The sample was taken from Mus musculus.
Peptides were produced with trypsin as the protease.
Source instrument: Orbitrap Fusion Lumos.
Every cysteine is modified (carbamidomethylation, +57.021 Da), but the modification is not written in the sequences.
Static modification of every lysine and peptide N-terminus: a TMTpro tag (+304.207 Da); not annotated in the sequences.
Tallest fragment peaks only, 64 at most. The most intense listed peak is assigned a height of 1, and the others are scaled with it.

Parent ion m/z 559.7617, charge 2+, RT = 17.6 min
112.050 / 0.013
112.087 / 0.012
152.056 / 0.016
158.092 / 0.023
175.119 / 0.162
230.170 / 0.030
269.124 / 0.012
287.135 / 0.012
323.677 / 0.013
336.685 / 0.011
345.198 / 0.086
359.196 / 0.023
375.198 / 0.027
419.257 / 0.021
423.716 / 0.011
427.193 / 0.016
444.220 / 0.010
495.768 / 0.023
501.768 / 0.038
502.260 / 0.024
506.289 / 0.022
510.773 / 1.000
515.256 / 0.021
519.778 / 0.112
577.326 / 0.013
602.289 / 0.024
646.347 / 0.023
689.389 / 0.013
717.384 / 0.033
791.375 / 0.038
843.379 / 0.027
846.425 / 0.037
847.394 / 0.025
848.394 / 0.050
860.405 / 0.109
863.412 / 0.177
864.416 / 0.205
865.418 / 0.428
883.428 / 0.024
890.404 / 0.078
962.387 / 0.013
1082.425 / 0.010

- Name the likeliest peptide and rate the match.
  NSAS[Phospho]AER
ID confidence: confident

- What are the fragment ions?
  112.09 -> immonium R-NH3, 158.09 -> y1-NH3, 175.12 -> y1, 287.14 -> y2-NH3, 375.20 -> y3, 419.26 -> b1, 444.22 -> y4-H3PO4, 506.29 -> b2, 510.77 -> prec-H3PO4²⁺, 515.26 -> y5-H3PO4, 577.33 -> b3, 602.29 -> y6-H3PO4, 646.35 -> b4-H3PO4, 717.38 -> b5-H3PO4, 846.43 -> b6-H3PO4

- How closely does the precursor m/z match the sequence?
  The deviation from the calculated m/z of 559.7618 is -0.1 ppm.

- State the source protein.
  RNA-binding protein 15 (Rbm15, Q0VBL3), residues 722 to 728.

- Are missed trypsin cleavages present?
  Zero.